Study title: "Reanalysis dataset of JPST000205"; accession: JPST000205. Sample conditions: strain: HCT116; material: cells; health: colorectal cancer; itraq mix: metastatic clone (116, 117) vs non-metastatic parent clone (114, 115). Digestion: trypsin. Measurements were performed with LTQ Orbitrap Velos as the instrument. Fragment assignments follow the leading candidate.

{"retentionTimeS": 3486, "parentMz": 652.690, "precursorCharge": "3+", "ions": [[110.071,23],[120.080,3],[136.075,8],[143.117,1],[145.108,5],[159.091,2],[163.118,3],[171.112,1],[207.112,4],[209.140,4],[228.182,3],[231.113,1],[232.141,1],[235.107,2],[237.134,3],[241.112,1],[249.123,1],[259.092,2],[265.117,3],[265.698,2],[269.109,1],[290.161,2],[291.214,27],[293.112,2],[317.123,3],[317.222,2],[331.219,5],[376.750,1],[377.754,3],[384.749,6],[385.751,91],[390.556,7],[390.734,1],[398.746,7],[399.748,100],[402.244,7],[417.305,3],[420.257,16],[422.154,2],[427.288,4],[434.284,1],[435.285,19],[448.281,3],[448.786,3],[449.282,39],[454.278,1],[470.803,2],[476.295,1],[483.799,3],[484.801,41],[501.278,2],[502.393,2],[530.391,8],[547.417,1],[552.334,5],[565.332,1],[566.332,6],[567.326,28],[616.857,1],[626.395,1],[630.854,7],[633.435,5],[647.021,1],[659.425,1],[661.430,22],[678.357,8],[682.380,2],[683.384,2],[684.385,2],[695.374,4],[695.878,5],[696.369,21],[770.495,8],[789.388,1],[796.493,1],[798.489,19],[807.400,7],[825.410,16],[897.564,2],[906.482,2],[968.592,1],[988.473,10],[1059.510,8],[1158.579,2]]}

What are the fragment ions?
* 291.214 = y1
* 420.257 = y2
* 567.326 = y3
* 696.369 = y4
* 825.410 = y5
* 988.473 = y6
* 1059.510 = y7
* 1158.579 = y8
* 417.305 = b1
* 530.391 = b2
* 265.698 = b2 2+
* 661.430 = b3
* 331.219 = b3 2+
* 798.489 = b4
* 399.748 = b4 2+
* 897.564 = b5
* 449.282 = b5 2+
* 968.592 = b6
* 484.801 = b6 2+
* 566.332 = b7 2+
* 630.854 = b8 2+
* 695.374 = b9 2+
* 402.244 = y2-H2O
* 678.357 = y4-H2O
* 807.400 = y5-H2O
* 502.393 = a2
* 633.435 = a3
* 770.495 = a4
* 647.021 = precursor-NH3 3+
* 143.117 = int VA-CO
* 171.112 = int VA
* 207.112 = int AY-CO
* 209.140 = int HV-CO
* 235.107 = int AY
* 237.134 = int HV
* 241.112 = int MH-CO
* 259.092 = int EE
* 265.117 = int YE-CO
* 269.109 = int MH
* 293.112 = int YE
* 422.154 = int YEE
* 110.071 = imm. H
* 120.080 = imm. F
* 136.075 = imm. Y
* 145.108 = whole tag
* 695.878 = b9 2+ M+1

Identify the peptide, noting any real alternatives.
#1 [iTRAQ4plex]-K[iTRAQ4plex]LMHVAYEEFEK[iTRAQ4plex] [99%]

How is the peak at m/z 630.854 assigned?
It is b8 2+ at m/z 630.854: the first 8 residues (KLMHVAYE), charge 2+.

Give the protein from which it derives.
Cytoplasmic dynein 1 heavy chain 1 (DYNC1H1, Q14204), residues 400 to 411.